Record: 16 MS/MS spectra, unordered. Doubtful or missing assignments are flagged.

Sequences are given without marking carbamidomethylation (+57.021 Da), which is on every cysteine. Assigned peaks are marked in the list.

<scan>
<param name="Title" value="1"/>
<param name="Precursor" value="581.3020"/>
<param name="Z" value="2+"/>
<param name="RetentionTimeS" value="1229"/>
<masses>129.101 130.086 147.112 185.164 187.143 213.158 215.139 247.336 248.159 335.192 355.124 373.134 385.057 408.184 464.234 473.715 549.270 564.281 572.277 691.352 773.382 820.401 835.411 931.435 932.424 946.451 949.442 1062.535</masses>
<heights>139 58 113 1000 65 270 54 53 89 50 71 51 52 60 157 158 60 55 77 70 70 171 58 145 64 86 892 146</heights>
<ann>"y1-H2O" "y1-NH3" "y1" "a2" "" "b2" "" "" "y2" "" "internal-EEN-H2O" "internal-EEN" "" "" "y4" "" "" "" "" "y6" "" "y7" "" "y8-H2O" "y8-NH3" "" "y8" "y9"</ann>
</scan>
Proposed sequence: VIEENLSETK (0.99)
Theoretical neutral mass: 1160.5925 Da | Cleavages seen: 7 of 9 | Protein's organism: Caenorhabditis elegans

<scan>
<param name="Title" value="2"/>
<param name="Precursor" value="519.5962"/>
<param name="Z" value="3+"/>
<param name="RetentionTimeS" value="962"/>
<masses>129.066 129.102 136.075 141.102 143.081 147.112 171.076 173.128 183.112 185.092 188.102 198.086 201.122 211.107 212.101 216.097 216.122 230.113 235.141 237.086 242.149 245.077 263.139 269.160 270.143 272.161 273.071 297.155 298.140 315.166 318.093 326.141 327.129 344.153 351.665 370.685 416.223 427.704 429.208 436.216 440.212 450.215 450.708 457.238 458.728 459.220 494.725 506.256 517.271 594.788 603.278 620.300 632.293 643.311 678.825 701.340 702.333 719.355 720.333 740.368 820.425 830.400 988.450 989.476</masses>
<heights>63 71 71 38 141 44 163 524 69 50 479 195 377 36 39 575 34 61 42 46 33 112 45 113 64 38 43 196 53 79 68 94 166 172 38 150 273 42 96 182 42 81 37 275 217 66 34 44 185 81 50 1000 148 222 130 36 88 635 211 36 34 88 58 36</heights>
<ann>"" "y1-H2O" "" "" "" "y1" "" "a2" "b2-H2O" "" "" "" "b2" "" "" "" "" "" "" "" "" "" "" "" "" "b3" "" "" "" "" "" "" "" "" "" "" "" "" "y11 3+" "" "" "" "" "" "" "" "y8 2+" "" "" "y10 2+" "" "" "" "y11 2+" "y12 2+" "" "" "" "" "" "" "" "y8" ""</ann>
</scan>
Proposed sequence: SLAPSICGHEETKK (0.90)
Theoretical neutral mass: 1555.7664 Da | Cleavages seen: 5 of 13 | Protein's organism: Caenorhabditis elegans

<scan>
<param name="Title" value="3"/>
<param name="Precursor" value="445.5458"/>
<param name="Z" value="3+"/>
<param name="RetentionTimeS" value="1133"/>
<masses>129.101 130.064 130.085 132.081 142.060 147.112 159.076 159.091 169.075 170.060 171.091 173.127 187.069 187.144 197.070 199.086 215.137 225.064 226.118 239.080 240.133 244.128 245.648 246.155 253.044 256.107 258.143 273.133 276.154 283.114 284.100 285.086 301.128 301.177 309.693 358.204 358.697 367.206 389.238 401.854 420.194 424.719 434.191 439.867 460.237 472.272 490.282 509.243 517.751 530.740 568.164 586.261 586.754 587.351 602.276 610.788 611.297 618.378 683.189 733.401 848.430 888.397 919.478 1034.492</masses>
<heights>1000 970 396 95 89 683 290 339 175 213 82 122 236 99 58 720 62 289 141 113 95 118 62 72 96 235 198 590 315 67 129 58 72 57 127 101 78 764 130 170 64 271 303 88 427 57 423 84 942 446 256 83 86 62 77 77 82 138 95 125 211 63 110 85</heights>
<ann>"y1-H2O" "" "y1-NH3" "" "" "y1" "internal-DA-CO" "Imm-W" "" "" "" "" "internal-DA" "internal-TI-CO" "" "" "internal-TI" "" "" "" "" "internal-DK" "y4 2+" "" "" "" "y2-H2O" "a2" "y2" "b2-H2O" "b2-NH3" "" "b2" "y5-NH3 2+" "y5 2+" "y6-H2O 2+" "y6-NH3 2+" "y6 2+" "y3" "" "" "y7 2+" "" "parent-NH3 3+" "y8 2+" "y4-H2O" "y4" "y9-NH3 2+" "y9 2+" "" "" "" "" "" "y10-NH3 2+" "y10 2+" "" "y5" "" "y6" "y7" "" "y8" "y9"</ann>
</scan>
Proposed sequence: NWDADDKTIEK (0.99)
Theoretical neutral mass: 1333.6150 Da | Cleavages seen: 10 of 10 | Protein's organism: Caenorhabditis elegans

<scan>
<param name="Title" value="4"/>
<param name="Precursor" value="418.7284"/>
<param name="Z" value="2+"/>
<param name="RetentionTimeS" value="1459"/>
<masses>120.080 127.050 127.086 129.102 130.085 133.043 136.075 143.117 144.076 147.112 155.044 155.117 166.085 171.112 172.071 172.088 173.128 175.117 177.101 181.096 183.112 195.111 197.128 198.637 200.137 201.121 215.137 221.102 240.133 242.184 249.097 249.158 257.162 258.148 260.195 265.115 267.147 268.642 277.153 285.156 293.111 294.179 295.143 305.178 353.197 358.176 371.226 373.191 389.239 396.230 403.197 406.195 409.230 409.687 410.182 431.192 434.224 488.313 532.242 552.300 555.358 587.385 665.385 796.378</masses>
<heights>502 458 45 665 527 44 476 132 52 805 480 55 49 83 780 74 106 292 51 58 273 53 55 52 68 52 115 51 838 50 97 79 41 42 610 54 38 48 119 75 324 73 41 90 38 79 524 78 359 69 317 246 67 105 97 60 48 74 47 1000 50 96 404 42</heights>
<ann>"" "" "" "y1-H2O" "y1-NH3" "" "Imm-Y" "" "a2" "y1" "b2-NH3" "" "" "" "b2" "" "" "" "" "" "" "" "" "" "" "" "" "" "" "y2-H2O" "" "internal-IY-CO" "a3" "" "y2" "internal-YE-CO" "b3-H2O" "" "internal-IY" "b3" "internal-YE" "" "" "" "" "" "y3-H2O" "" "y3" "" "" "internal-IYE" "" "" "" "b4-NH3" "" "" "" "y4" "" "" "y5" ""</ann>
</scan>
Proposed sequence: GNIYEIK (0.98)
Theoretical neutral mass: 835.4440 Da | Cleavages seen: 5 of 6 | Protein's organism: Caenorhabditis elegans

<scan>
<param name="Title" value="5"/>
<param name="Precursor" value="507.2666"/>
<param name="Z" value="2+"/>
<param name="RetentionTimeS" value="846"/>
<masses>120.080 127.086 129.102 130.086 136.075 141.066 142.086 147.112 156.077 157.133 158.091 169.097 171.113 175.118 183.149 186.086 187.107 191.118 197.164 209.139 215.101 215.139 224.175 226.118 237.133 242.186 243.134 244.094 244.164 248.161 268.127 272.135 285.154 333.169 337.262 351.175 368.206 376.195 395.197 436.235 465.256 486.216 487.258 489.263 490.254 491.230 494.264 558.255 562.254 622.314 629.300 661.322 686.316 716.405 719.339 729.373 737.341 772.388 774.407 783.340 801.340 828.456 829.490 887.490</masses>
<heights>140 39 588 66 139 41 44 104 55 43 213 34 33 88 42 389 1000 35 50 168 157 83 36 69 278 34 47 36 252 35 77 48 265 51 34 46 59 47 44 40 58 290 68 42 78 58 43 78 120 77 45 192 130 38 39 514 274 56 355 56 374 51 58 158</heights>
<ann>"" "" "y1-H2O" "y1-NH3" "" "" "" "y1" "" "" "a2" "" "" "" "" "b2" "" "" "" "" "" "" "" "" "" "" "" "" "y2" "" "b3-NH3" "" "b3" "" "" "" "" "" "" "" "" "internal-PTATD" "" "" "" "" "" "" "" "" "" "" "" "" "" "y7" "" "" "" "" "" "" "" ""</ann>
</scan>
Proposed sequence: NAVPTATDPK (0.90)
Theoretical neutral mass: 1012.5189 Da | Cleavages seen: 4 of 9 | Protein's organism: Caenorhabditis elegans

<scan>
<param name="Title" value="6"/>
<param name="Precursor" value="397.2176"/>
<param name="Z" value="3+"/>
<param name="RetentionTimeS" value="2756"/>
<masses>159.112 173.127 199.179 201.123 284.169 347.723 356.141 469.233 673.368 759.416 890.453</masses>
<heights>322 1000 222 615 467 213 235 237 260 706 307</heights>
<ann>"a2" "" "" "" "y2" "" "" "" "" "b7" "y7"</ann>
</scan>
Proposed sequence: VSLMSQLFHK (0.90)
Theoretical neutral mass: 1188.6325 Da | Cleavages seen: 3 of 9 | Protein's organism: Caenorhabditis elegans

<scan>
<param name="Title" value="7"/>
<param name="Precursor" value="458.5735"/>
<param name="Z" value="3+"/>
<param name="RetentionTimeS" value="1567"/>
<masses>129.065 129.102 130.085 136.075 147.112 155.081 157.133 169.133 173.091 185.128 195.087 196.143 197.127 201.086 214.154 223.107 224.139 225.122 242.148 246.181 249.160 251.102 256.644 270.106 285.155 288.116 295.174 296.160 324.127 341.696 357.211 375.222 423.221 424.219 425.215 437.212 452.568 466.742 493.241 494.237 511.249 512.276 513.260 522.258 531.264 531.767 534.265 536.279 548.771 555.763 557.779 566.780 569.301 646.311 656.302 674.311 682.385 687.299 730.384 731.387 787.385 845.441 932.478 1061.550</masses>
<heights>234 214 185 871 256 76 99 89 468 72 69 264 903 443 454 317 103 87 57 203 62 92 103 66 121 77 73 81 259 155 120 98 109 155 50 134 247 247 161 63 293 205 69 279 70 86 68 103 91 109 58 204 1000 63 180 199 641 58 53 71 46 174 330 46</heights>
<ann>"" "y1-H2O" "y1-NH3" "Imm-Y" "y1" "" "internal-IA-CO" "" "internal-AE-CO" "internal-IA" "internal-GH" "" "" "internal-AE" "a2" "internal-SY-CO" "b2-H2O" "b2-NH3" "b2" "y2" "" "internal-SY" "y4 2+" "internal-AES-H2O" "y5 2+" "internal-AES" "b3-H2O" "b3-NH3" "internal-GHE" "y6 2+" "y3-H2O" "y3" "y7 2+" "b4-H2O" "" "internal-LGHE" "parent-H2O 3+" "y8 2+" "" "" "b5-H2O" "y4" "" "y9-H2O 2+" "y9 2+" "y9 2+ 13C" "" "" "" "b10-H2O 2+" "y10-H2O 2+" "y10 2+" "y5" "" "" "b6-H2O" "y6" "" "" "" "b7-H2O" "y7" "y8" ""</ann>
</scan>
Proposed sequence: QIAESYLGHEVK (0.99)
Theoretical neutral mass: 1372.6987 Da | Cleavages seen: 10 of 11 | Protein's organism: Caenorhabditis elegans

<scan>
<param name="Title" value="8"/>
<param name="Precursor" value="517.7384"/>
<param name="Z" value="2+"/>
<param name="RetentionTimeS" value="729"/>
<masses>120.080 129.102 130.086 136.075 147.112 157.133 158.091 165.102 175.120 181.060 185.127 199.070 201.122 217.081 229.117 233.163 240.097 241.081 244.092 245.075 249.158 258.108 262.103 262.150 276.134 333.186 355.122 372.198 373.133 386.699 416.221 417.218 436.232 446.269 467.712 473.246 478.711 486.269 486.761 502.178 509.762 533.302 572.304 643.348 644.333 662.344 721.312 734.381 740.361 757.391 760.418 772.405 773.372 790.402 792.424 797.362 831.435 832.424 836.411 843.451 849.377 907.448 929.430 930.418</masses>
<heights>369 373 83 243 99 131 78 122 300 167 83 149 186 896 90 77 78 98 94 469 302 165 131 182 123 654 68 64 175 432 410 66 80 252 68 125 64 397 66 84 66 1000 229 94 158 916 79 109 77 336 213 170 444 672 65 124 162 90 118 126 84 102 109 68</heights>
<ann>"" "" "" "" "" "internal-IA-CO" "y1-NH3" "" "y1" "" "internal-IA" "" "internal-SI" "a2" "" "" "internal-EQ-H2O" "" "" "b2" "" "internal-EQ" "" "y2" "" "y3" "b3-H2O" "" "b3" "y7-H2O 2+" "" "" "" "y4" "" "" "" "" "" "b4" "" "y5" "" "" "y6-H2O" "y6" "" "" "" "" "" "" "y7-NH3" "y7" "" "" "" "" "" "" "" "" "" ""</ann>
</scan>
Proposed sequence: DEQESIASR (0.90)
Theoretical neutral mass: 1033.4676 Da | Cleavages seen: 7 of 8 | Protein's organism: Caenorhabditis elegans

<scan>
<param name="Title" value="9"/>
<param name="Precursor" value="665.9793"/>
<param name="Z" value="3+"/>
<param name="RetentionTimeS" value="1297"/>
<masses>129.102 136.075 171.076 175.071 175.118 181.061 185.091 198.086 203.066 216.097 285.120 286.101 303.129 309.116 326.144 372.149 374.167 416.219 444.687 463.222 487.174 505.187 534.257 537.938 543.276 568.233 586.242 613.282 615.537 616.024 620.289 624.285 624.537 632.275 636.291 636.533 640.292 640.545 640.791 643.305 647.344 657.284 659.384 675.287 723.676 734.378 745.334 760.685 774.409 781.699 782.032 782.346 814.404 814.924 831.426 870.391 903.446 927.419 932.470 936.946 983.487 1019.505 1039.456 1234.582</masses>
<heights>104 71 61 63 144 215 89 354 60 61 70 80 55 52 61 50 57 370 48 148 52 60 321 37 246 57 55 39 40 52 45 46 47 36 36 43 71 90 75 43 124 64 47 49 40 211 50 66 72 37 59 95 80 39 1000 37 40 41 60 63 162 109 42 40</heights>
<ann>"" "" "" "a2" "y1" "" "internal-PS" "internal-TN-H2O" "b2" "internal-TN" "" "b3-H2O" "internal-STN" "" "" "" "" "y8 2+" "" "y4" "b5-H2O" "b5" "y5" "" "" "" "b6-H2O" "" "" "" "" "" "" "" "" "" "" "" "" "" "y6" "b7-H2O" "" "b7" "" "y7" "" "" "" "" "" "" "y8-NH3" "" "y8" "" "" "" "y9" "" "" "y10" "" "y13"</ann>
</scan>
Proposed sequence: DSTNSVASSGASTPSIASNSR (0.99)
Theoretical neutral mass: 1994.9141 Da | Cleavages seen: 12 of 20 | Protein's organism: Caenorhabditis elegans

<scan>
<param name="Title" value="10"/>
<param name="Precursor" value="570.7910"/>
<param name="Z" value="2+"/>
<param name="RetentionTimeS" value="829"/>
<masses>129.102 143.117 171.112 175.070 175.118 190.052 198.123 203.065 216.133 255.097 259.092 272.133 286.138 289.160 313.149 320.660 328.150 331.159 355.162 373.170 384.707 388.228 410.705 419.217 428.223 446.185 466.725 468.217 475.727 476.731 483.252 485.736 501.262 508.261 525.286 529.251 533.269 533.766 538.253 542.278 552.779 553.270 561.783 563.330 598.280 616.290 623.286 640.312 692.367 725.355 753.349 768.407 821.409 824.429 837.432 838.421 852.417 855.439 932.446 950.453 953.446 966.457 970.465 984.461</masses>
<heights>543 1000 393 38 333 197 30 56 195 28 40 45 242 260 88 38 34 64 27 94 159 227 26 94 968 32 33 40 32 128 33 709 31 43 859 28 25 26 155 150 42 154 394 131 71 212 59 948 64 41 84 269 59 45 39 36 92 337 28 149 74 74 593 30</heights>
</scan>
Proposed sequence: unknown

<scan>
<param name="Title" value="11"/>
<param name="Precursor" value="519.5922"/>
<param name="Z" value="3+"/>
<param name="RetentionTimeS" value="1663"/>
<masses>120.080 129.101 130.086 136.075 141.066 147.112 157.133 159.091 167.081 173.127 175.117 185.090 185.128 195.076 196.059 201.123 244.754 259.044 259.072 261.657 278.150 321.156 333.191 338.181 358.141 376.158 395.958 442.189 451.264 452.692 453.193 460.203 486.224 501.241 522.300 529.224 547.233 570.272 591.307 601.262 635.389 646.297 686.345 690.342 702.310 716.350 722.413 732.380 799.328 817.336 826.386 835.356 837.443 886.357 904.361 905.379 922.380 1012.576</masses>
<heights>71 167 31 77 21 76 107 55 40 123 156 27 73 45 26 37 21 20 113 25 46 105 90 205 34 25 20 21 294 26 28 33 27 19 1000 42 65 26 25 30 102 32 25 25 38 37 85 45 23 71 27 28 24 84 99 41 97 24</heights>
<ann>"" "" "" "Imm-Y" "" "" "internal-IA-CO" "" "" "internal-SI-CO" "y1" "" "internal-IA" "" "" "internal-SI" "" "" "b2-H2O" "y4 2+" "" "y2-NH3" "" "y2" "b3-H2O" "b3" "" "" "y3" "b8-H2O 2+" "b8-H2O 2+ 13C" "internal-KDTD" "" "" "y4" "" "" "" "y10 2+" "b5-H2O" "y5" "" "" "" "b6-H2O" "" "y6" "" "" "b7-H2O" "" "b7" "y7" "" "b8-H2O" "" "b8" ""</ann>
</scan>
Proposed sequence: EM[+15.9949]VKDTDSIALYR (0.99)
Theoretical neutral mass: 1555.7552 Da | Cleavages seen: 8 of 12 | Protein's organism: Caenorhabditis elegans

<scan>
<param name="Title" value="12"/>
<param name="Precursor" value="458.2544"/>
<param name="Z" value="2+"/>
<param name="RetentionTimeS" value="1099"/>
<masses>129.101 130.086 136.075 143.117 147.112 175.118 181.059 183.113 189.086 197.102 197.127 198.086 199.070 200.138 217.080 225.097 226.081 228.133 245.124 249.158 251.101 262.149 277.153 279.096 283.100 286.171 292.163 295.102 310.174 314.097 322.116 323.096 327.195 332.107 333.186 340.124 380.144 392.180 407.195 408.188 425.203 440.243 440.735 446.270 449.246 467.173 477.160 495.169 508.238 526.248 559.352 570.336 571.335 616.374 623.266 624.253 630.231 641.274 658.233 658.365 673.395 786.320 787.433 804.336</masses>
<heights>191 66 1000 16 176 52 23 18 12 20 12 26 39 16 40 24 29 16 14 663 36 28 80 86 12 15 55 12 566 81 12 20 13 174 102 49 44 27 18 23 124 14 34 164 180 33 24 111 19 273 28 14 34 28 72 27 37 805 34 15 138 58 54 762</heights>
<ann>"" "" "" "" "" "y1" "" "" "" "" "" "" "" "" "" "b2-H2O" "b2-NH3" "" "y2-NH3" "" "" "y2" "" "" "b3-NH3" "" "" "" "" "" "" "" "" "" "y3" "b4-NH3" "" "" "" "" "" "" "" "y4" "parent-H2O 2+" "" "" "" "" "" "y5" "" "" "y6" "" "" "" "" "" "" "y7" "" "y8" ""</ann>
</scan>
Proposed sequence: QNGGILASR (0.90)
Theoretical neutral mass: 914.4934 Da | Cleavages seen: 8 of 8 | Protein's organism: Caenorhabditis elegans

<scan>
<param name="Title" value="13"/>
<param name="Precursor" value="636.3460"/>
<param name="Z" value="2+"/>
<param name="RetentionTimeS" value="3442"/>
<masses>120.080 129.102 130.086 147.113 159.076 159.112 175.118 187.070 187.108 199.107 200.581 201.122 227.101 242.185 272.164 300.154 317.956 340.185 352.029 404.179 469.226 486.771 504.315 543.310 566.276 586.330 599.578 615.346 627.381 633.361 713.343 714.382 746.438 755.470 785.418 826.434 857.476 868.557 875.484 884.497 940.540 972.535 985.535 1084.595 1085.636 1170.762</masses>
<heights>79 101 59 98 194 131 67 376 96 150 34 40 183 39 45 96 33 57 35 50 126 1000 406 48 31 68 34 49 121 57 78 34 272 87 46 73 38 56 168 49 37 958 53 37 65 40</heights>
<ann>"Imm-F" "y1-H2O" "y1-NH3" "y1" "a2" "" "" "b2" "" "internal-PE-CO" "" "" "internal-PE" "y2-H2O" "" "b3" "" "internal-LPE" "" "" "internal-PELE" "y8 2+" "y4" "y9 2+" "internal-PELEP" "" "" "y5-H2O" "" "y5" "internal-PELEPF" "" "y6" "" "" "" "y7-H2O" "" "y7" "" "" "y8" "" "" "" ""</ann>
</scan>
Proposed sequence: DALPELEPFLK (0.99)
Theoretical neutral mass: 1270.6809 Da | Cleavages seen: 7 of 10 | Protein's organism: Caenorhabditis elegans

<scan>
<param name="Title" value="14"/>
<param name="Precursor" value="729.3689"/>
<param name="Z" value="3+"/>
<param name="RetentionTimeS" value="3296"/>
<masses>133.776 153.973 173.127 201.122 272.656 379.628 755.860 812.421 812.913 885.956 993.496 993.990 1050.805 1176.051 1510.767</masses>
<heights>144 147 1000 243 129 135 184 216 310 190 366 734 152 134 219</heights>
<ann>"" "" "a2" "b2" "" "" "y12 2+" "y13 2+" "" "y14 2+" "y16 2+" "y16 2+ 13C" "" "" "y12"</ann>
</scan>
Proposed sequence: TVTNFLTEYLEKNDTIER (0.60)

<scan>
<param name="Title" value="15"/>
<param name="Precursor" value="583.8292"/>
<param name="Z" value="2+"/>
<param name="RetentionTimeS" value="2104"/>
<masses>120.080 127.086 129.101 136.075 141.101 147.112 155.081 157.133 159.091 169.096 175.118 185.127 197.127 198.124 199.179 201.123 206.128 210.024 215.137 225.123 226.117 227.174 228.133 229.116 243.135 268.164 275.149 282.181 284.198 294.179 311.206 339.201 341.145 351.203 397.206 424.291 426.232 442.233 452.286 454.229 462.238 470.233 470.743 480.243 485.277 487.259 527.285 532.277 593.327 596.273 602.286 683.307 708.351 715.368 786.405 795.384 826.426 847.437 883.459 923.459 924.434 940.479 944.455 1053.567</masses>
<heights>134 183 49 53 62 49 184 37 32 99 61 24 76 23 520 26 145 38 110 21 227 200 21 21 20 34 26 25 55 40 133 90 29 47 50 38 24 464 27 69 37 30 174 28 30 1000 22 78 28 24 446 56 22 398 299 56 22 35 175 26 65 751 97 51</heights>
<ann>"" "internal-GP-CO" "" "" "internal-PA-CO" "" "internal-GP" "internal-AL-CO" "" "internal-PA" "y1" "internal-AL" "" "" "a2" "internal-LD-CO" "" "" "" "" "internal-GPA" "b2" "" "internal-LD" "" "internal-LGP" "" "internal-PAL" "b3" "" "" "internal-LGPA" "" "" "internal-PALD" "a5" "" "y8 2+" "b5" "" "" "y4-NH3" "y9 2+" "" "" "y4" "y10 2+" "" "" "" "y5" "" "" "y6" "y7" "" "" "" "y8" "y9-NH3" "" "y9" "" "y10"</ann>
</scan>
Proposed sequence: LLGPALDPNTR (0.99)
Theoretical neutral mass: 1165.6455 Da | Cleavages seen: 8 of 10 | Protein's organism: Caenorhabditis elegans

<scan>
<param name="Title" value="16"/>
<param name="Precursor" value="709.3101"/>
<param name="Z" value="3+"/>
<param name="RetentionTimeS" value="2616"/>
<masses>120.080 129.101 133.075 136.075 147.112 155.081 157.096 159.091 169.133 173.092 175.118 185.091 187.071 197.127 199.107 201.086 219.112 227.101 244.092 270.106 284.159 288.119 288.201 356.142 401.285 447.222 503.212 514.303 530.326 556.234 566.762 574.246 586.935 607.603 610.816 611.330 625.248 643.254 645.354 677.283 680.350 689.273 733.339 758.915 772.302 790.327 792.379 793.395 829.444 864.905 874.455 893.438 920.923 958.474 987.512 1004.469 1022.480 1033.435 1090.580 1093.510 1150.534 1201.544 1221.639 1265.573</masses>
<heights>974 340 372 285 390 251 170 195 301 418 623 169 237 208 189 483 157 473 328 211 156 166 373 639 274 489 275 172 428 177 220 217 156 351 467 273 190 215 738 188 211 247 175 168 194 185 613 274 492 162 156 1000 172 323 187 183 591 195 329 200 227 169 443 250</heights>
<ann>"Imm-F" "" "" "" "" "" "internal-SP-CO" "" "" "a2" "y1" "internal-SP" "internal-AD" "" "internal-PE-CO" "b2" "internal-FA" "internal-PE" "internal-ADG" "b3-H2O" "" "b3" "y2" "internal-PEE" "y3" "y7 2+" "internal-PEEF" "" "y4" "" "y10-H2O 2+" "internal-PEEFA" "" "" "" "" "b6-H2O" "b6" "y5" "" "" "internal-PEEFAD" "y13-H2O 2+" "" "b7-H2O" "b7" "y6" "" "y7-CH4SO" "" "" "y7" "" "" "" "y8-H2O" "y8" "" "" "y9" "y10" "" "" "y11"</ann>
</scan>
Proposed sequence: EASPEEFADGAETM[+15.9949]DELLR (0.99)
Theoretical neutral mass: 2124.9157 Da | Cleavages seen: 15 of 18 | Protein's organism: Caenorhabditis elegans

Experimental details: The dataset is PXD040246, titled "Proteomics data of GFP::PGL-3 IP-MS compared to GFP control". Source species: Caenorhabditis elegans. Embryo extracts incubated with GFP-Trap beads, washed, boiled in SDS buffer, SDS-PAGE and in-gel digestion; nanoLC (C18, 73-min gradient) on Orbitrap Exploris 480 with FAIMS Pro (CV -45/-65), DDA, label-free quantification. Digestion was done with trypsin. Mass spectrometer Orbitrap Exploris 480, fragmentation HCD.